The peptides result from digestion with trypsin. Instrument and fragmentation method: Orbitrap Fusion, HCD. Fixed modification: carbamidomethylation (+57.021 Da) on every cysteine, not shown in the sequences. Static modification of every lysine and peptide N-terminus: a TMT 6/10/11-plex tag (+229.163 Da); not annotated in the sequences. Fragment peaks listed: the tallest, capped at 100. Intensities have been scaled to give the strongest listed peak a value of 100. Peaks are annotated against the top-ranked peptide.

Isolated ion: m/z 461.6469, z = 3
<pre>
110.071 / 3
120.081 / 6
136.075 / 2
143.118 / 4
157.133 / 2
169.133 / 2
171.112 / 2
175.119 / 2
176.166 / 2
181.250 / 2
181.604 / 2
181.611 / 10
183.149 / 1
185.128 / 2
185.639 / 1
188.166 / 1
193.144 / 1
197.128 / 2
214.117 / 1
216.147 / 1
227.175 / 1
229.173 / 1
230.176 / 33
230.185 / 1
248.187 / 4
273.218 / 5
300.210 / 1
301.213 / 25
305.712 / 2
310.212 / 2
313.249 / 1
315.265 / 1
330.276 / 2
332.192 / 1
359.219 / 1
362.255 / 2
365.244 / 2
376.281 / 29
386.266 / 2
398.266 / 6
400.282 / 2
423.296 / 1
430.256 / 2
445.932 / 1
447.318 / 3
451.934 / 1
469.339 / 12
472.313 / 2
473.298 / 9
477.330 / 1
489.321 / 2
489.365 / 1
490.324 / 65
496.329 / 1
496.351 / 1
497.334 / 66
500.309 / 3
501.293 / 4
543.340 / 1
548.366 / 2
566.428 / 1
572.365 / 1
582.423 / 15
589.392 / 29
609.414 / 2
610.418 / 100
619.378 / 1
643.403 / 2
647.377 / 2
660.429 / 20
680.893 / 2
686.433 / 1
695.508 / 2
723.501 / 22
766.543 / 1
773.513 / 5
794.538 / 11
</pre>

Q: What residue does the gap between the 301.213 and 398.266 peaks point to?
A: A residue mass of 97.053, that of proline (P), matches the observed gap of 97.053.

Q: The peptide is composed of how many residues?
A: The peptide is 9 residues long.

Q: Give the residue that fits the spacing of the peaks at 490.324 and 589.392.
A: A gap of 99.068 fits valine (V), residue mass 99.068.

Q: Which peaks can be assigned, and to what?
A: 376.281 y1, 490.324 y2, 589.392 y3, 660.429 y4, 773.513 y5, 301.213 b1, 398.266 b2, 497.334 b3, 610.418 b4, 723.501 b5, 794.538 b6, 472.313 y2-H2O, 473.298 y2-NH3, 572.365 y3-NH3, 643.403 y4-NH3, 273.218 a1, 469.339 a3, 582.423 a4, 695.508 a5, 766.543 a6, 143.118 AV-CO internal, 157.133 LA-CO internal, 171.112 AV internal, 185.128 LA internal, 227.175 IL internal

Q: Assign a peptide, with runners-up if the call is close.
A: APVILAVNK (prob. 0.99)

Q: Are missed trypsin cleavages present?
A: No missed sites.

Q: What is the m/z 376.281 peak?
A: Peak m/z 376.281 -> y1: the last residue (K), charge 1+.

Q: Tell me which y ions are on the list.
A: y1, y2, y3, y4 and y5.